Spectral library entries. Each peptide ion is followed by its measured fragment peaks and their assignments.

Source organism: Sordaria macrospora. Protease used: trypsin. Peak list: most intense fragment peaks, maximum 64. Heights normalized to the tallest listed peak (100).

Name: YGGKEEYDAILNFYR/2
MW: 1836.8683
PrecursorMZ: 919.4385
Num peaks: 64
129.10 88
136.08 20 immonium Y
169.10 4
175.12 24 y1
186.12 55 int. GK
221.09 8 b2
233.16 6
240.13 3
243.15 21 int. GGK
261.16 3
278.11 8 b3
283.14 3
297.16 4
338.18 17 y2
354.18 3
372.19 5 int. GGKE
388.20 3 b4-H2O
406.21 28 b4
485.25 19 y3
507.25 4 a5
517.24 35 b5-H2O
535.25 45 b5
599.29 44 y4
636.30 4 a6
646.28 4 b6-H2O
664.29 34 b6
704.37 4
712.38 72 y5
742.41 4
781.38 5
809.90 10
825.45 24 y6
826.47 20
827.36 18 b7
838.41 15
896.50 97 y7
910.94 15
942.38 19 b8
964.45 3
976.47 4
995.49 3
1011.53 68 y8
1013.43 4 b9
1014.42 9
1081.39 4
1082.41 9
1096.89 4
1099.52 3
1109.49 3 b10-NH3
1126.51 14 b10
1157.54 3
1174.59 100 y9
1239.57 3
1240.60 8
1286.62 13
1303.63 68 y10
1304.63 96 y10 isotope
1354.64 3
1414.67 4 y11-H2O
1415.67 22
1432.67 79 y11
1433.67 94 y11 isotope
1561.78 3
1618.81 4
Assignment confidence: 99%

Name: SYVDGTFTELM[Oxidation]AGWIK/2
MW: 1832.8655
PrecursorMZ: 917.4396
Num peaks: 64
129.10 11 y1-H2O
130.09 4 y1-NH3
136.08 15 immonium Y
147.11 12 y1
159.09 5 immonium W
175.12 3
196.54 4
201.12 3
214.12 5
215.10 6 int. VD
223.11 100 a2
251.10 75 b2
256.09 4 int. DGT-H2O
260.20 9 y2
272.12 5 int. VDG
274.10 3 int. DGT
332.16 3 b3-H2O
335.19 4
350.17 7 b3
355.16 3
405.14 3
446.28 7 y3
455.19 5
465.20 4 b4
503.30 16 y4
504.21 5 b5-H2O
574.34 15 y5
587.24 4
605.26 5 b6-H2O
657.37 8
721.36 14 y6
765.42 4
770.45 8 y7-CH4SO
834.45 12 y7
835.47 9
899.49 9 y8-CH4SO
927.48 5
951.49 6
963.51 9
964.50 11
1000.55 24 y9-CH4SO
1064.54 35 y9
1079.56 11
1143.52 5
1144.55 4
1147.62 19 y10-CH4SO
1193.58 4
1211.61 23 y10
1212.61 24 y10 isotope
1249.68 11
1305.66 8
1306.70 18
1312.63 5
1313.65 9
1369.65 3
1370.68 17
1403.69 5
1420.70 7
1421.72 27
1467.68 7 y13-NH3
1484.70 13 y13
1485.70 20 y13 isotope
1520.77 4
1584.75 8
Assignment confidence: 99%

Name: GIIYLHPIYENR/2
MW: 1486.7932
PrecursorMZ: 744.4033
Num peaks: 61
110.07 9 immonium H
129.10 3
136.08 3 immonium Y
143.12 5 a2
169.13 1
171.11 5 b2
175.12 4 y1
197.13 2
199.18 4
223.15 2 int. LH-CO
234.12 1
239.17 4
249.16 3 int. IY-CO
251.15 3 int. LH
272.14 2 y2-NH3
277.15 4 int. IY
284.20 24 b3
289.16 9 y2
296.20 1
304.16 3
334.17 2
352.26 2
376.23 1
396.21 2 y6++
397.28 1
402.24 2
414.21 6 int. YLH
419.27 8 a4
447.26 12 b4
455.73 3 y7-H2O++
464.73 5 y7++
469.23 2
515.32 2
527.30 1 int. IYLH
532.35 5 a5
539.30 2
560.34 3 b5
581.27 3 y4
584.32 3
602.81 2 y9++
652.38 4
659.35 3 y10++
669.41 6 a6
694.36 3 y5
697.40 10 b6
774.38 4 y6-NH3
791.40 100 y6
845.40 9
910.45 2 y7-H2O
911.44 2 y7-NH3
928.46 48 y7
993.54 3
1031.50 1
1041.55 18 y8
1092.61 3
1187.57 1 y9-NH3
1199.63 1 b10
1204.60 18 y9
1261.56 3
1288.72 4
1317.70 3 y10
Assignment confidence: 99%

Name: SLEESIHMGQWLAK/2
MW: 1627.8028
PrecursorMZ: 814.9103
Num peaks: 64
129.10 25 y1-H2O
130.07 7
130.09 11 y1-NH3
147.11 21 y1
159.09 23 immonium W
173.13 55 a2
185.17 5
196.57 9
200.14 9 y2-H2O
201.12 43 b2
218.15 40 y2
241.08 4 int. EE-H2O
243.13 3 int. LE
245.08 5
259.09 12 int. EE
301.79 3
310.10 4
328.11 8 int. EES-H2O
330.17 15 b3
331.23 15 y3
346.13 6 int. EES
372.17 5 int. GQW
459.21 11 b4
485.75 13 y8++
517.31 13 y4
528.23 11 b5-H2O
529.31 7
546.24 8 b5
585.81 7 y10++
640.27 3
641.33 11
649.79 4 b11++
650.33 6 y11++
702.39 37 y6
705.84 5 y12-H2O++
714.85 13 y12++
753.35 14
768.38 6 a7
778.37 3 b7-H2O
796.38 23 b7
805.90 4 precursor-H2O++
824.38 8
833.43 45 y7
926.50 12
927.41 15
952.47 7
953.46 8 y8-NH3
970.49 100 y8
984.45 6 b9
1001.46 4
1041.51 4
1082.50 3
1083.58 26 y9
1094.49 3 b10-H2O
1112.50 39 b10
1170.60 37 y10
1211.55 4
1254.59 4
1282.63 5 y11-NH3
1298.58 30 b11
1299.63 19
1411.66 24 b12
1428.71 16 y12
1482.71 14 b13
Assignment confidence: 99%

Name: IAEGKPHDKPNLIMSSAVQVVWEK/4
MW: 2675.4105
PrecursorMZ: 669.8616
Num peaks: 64
186.12 13 int. GK
228.13 18 int. NL
258.14 18 y2-H2O
276.16 24 y2
286.15 10 int. VW
301.19 30
315.17 7
316.13 9 int. WE
325.19 8
327.20 10 int. VQV
361.03 6
369.23 23
399.27 6
423.20 6
462.23 82 y3
499.28 7 b5
561.30 77 y4
594.31 6 b11++
615.31 6
624.31 6
627.33 9
642.34 10 b12-NH3++
660.37 82 y5
664.34 8
711.85 6
716.88 9
719.05 7
770.43 37 y6-H2O
771.40 71 y6-NH3
788.43 100 y6
794.40 10
802.41 8 y14++
830.42 9 b8-H2O
839.43 7
848.42 19 b8
851.44 9 b16-NH3++
886.96 10 b17-NH3++
887.49 51 y7
895.97 33
915.50 8
948.00 6
958.52 12 y8
1009.54 13
1045.56 11 y9
1132.59 21 y10
1177.49 17
1201.67 8
1263.63 20 y11
1272.70 13 a12
1291.63 13
1300.71 26 b12
1385.78 15 a13
1413.78 34 b13
1439.75 8
1544.82 17 b14
1605.80 18
1631.84 14 b15
1682.85 17 y15-H2O
1700.87 30 y15
1718.88 30 b16
1761.92 15 a17
1771.92 33 b17-H2O
1789.92 88 b17
1888.98 30 b18
Assignment confidence: 99%

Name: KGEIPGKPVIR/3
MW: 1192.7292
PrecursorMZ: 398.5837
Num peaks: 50
84.08 16
86.10 13 immonium L/I
101.11 2 a1
129.10 70
155.08 2 int. PG
169.10 3 b2-NH3
169.13 7 int. PV-CO
175.12 11 y1
186.12 15 b2
187.07 4 int. GE
196.46 3
197.13 5 int. PV
242.66 24 y4++
271.18 3 y2-NH3
272.17 2
283.18 25 int. PGK
288.20 10 y2
297.16 2 b3-H2O
298.14 9 b3-NH3
300.15 1 int. GEI
310.21 1 int. PVI
315.17 3 b3
340.20 1
383.23 6
383.75 14 y7++
387.27 17 y3
392.91 3 precursor-NH3+++
400.25 7 a4
409.23 1
411.22 9 b4-NH3
428.25 14 b4
440.29 1 y8++
467.30 5 y4-NH3
469.24 6
484.32 100 y4
497.30 2
510.28 1
514.31 2
533.32 4 y10++
537.30 1
554.33 6 a6
565.30 1 b6-NH3
581.32 1
582.32 7 b6
612.42 2 y5
669.44 7 y6
710.42 4 b7
766.49 20 y7
819.47 2
1226.15 1
Assignment confidence: 99%